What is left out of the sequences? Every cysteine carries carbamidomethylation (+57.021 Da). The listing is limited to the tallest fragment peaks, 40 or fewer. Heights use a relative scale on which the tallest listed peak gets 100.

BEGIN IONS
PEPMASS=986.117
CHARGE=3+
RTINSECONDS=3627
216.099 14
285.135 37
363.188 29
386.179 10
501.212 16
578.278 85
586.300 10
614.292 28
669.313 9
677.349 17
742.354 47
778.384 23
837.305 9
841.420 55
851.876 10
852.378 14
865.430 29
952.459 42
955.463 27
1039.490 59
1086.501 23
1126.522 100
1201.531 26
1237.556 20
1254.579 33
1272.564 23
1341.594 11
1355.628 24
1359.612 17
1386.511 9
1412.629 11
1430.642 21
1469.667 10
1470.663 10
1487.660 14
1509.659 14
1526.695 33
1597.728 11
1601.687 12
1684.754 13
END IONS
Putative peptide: FHTDIQVNMDASAGNTQSSSSTVSQSEK
Match confidence: firm
Calculated monoisotopic mass: 2955.3152 Da; Share of listed intensity explained: 98%; Bonds covered: 23 of 27; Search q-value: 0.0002; Source protein: CAHS16 (RvY_18645-1, A0A1D1W6J1); Position in protein: 193-220; Taxon: Ramazzottius varieornatus
Fragment matches: 1126.522 (y11+) | 578.278 (y5+) | 1039.490 (y10+) | 841.420 (b7+) | 742.354 (b6+) | 952.459 (y9+) | 285.135 (b2+) | 1254.579 (y12+) | 1526.695 (y15+) | 865.430 (y8+) | 363.188 (y3+) | 614.292 (b5+) | 955.463 (b8+) | 1201.531 (b10+) | 1355.628 (y13+) | 1086.501 (b9+) | 1272.564 (b11+) | 778.384 (y7+) | 1430.642 (b13+) | 1237.556 (y12-NH3+) | 677.349 (y6+) | 1359.612 (b12+) | 501.212 (b4+) | 852.378 (b16++ isotope) | 1487.660 (b14+) | 1509.659 (y15-NH3+) | 216.099 (int(NT)) | 1684.754 (y17+) | 1601.687 (b15+) | 1341.594 (b12-H2O+) | 1597.728 (y16+) | 1412.629 (b13-H2O+) | 1470.663 (y14+ isotope) | 1469.667 (y14+) | 851.876 (b16++) | 586.300 (a5+) | 386.179 (b3+) | 669.313 (y13-H2O++)

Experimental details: The study covers Ramazzottius varieornatus and Hypsibius exemplaris. The sample: material: storage cells; treatment: starved 48 h. Proteolysis: trypsin. Instrument: Orbitrap Exploris 480, HCD.